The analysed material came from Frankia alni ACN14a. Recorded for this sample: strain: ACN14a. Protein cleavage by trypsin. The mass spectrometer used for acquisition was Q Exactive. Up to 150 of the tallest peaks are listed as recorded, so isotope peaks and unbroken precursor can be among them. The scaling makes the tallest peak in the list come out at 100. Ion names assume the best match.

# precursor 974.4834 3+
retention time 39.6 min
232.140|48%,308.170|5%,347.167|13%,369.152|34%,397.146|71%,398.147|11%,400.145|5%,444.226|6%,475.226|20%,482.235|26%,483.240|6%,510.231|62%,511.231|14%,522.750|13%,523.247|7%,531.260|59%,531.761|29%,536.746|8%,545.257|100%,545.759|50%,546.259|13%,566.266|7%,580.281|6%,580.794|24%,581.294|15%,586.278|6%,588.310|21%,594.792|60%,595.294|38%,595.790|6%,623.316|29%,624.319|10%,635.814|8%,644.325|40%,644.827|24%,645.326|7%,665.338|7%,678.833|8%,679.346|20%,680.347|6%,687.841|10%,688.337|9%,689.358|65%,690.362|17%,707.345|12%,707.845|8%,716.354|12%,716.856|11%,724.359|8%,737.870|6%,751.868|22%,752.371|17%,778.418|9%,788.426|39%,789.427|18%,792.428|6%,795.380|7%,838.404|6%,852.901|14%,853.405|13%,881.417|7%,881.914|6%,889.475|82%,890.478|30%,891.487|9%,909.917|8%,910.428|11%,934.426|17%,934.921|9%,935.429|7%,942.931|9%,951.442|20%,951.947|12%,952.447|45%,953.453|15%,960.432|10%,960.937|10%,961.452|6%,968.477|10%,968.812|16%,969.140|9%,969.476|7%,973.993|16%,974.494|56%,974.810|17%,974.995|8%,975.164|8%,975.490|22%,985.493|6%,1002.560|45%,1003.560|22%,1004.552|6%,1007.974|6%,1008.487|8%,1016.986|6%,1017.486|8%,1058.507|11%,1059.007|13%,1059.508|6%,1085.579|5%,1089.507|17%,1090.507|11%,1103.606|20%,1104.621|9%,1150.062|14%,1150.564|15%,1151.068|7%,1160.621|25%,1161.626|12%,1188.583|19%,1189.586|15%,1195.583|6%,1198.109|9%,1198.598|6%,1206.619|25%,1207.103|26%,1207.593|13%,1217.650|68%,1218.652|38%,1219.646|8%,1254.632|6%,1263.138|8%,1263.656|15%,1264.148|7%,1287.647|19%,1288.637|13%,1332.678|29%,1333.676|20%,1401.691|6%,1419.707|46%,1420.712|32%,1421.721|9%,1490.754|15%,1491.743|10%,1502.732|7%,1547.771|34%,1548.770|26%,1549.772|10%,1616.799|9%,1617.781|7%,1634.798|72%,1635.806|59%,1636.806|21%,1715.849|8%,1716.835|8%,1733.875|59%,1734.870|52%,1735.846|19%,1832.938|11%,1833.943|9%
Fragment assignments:
m/z 232.140: y2 +GR
m/z 347.167: y3 +D
m/z 475.226: y4 +Q
m/z 588.310: y5 +L
m/z 689.358: y6 +T
m/z 788.426: y7 +V
m/z 889.475: y8 +T
m/z 1002.560: y9 +L
m/z 1103.606: y10 +T
m/z 1160.621: y11 +G
m/z 1217.650: y12 +G
m/z 1332.678: y13 +D
m/z 1419.707: y14 +S
m/z 1490.754: y15 +A
m/z 1547.771: y16 +G
m/z 1634.798: y17 +S
m/z 1733.875: y18 +V
m/z 1832.938: y19 +V
m/z 985.493: y20(2+) +H
m/z 1150.062: y23(2+) +TNN
m/z 1206.619: y24(2+) +L
m/z 1263.138: y25(2+) +I
m/z 397.146: b4
m/z 510.231: b5 +I
m/z 623.316: b6 +L
m/z 724.359: b7 +T
m/z 838.404: b8 +N
m/z 952.447: b9 +N
m/z 1089.507: b10 +H
m/z 545.257: b10(2+)
m/z 1188.583: b11 +V
m/z 594.792: b11(2+)
m/z 1287.647: b12 +V
m/z 644.325: b12(2+)
m/z 687.841: b13(2+) +S
m/z 716.354: b14(2+) +G
m/z 1502.732: b15 +A
m/z 751.868: b15(2+)
m/z 795.380: b16(2+) +S
m/z 852.901: b17(2+) +D
m/z 881.417: b18(2+) +G
m/z 909.917: b19(2+) +G
m/z 1016.986: b21(2+) +TL
m/z 1401.691: y14-H2O
m/z 1616.799: y17-H2O
m/z 1617.781: y17-NH3
m/z 1715.849: y18-H2O
m/z 1198.109: y24-NH3(2+)
m/z 1254.632: y25-NH3(2+)
m/z 536.746: b10-NH3(2+)
m/z 586.278: b11-NH3(2+)
m/z 635.814: b12-NH3(2+)
m/z 678.833: b13-H2O(2+)
m/z 707.345: b14-H2O(2+)
m/z 951.442: b20-H2O(2+)
m/z 1007.974: b21-H2O(2+)
m/z 1058.507: b22-H2O(2+)
m/z 369.152: a4
m/z 482.235: a5
m/z 968.477: parent-H2O(3+)
m/z 308.170: int(GHI)
m/z 398.147: b4 M+1
m/z 483.240: a5 M+1
m/z 511.231: b5 M+1
m/z 545.759: b10(2+) M+1
m/z 546.259: b10(2+) M+2
m/z 595.294: b11(2+) M+1
m/z 624.319: b6 M+1
m/z 644.827: b12(2+) M+1
m/z 645.326: b12(2+) M+2
m/z 688.337: b13(2+) M+1
m/z 690.362: y6 M+1
m/z 707.845: b14-H2O(2+) M+1
m/z 716.856: b14(2+) M+1
m/z 752.371: b15(2+) M+1
m/z 789.427: y7 M+1
m/z 853.405: b17(2+) M+1
m/z 881.914: b18(2+) M+1
m/z 890.478: y8 M+1
m/z 891.487: y8 M+2
m/z 951.947: b20-H2O(2+) M+1
m/z 953.453: b9 M+1
m/z 968.812: parent-H2O(3+) M+1
m/z 969.140: parent-H2O(3+) M+2
m/z 969.476: parent-H2O(3+) M+3
m/z 1003.560: y9 M+1
m/z 1017.486: b21(2+) M+1
m/z 1059.007: b22-H2O(2+) M+1
m/z 1059.508: b22-H2O(2+) M+2
m/z 1090.507: b10 M+1
m/z 1150.564: y23(2+) M+1
m/z 1151.068: y23(2+) M+2
m/z 1161.626: y11 M+1
m/z 1189.586: b11 M+1
m/z 1218.652: y12 M+1
m/z 1219.646: y12 M+2
m/z 1333.676: y13 M+1
m/z 1420.712: y14 M+1
m/z 1421.721: y14 M+2
m/z 1548.770: y16 M+1
m/z 1549.772: y16 M+2
m/z 1635.806: y17 M+1
m/z 1636.806: y17 M+2
m/z 1734.870: y18 M+1
m/z 1833.943: y19 M+1
What it could be:
#1 SDGHILTNNHVVSGASDGGTLTVTLQDGR [confident, 99%]
Modifications: none
Formula: C120H197N39O46
Mass error: +0.3 ppm
Intensity explained: 80%
Bonds covered: 24 of 28
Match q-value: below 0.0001
Source protein: Serine protease, heat shock protein (FRAAL0094, Q0RUG4)
Position in protein: 87-115
Observed mass: 2920.428 Da
Order not shown by the fragments: S1-H4, G28-R29